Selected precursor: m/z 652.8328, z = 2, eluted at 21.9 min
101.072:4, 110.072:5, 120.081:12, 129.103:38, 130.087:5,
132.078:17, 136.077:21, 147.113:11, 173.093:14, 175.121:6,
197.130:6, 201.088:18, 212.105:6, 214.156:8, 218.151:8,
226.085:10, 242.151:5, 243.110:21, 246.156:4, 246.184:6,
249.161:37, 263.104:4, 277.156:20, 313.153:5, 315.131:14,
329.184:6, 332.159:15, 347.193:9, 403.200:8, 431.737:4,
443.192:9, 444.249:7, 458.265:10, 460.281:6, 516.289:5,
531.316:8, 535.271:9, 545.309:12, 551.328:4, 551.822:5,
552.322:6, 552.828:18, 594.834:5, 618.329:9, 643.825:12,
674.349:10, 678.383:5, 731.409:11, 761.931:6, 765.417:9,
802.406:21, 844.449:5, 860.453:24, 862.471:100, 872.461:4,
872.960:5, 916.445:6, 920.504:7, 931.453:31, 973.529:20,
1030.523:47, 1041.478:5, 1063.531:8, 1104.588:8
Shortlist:
1) AENQPSFAIEAK [99%]
Molecular formula: C57H89N15O20; Theoretical neutral mass: 1303.6408 Da; Precursor mass error: +7.8 ppm; Bond coverage: 10 of 11; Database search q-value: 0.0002; Source protein: M18 family aminopeptidase (C3Y92_06885, A0A4P6HJE5); Position in protein: 8-19; Measured neutral mass: 1303.651 Da; Stretches of unproven order: A1-E2
Peak labels:
mz,ion
862.471,y8
129.103,y1-H2O
201.088,b2
332.159,PSF internal
315.131,b3
173.093,a2
120.081,imm. F
643.825,precursor-H2O 2+
147.113,y1
765.417,y7
443.192,b4
347.193,y3
531.316,y5
403.200,PSFA internal
218.151,y2
329.184,y3-H2O
460.281,y4
130.087,y1-NH3
313.153,QPS internal
678.383,y6
431.737,y8 2+
101.072,imm. Q

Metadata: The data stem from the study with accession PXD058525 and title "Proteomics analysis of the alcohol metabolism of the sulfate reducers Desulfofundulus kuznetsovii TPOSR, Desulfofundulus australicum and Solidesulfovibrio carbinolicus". The sample: material: cells; genotype: wild type; treatment: electron donor: methanol; dose: 20 mM; medium: sulfate basal medium with cobalt and vitamin B12; time: mid-exponential phase. The peptides come from proteins digested with trypsin. The instrument in this experiment was Orbitrap Exploris 480; ions were fragmented by HCD.